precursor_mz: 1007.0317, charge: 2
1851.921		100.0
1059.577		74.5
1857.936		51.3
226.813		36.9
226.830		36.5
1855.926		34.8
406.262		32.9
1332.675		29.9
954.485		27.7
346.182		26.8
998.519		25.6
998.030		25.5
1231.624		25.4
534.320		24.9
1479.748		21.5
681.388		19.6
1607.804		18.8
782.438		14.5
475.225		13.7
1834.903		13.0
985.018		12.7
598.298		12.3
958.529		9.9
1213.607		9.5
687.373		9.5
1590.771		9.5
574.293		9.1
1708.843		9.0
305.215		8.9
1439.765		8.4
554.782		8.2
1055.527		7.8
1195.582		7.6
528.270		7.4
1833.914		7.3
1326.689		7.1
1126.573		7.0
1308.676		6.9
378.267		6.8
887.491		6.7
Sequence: [TMTpro]-TQFTGDTASLLVENGR [almost certain, 99%]
PTMs: a TMTpro tag on the N-terminus; Chemical formula: C80[13C]7H142N22[15N]2O30; Theoretical neutral mass: 2012.0499 Da; Precursor error: -0.5 ppm; Explained intensity: 60%; Bond coverage: 12 of 15; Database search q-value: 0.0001; Neutral mass: 2012.049 Da
Peak identities: y3 (346.182) | y4 (475.225) | y5 (574.293) | y6 (687.373) | y8 (887.491) | y9 (958.529) | y10 (1059.577) | y12 (1231.624) | y13 (1332.675) | y14 (1479.748) | y15 (1607.804) | b1 (406.262) | b2 (534.320) | b3 (681.388) | b4 (782.438) | b6 (954.485) | b7 (1055.527) | b8 (1126.573) | b9 (1213.607) | b10 (1326.689) | b11 (1439.765) | y15-NH3 (1590.771) | b9-H2O (1195.582) | b10-H2O (1308.676) | a1 (378.267) | precursor-H2O²⁺ (998.030) | precursor-NH3²⁺ (998.519) | intact tag (305.215)

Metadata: The digestion used trypsin. For these measurements the instrument was Orbitrap Fusion Lumos.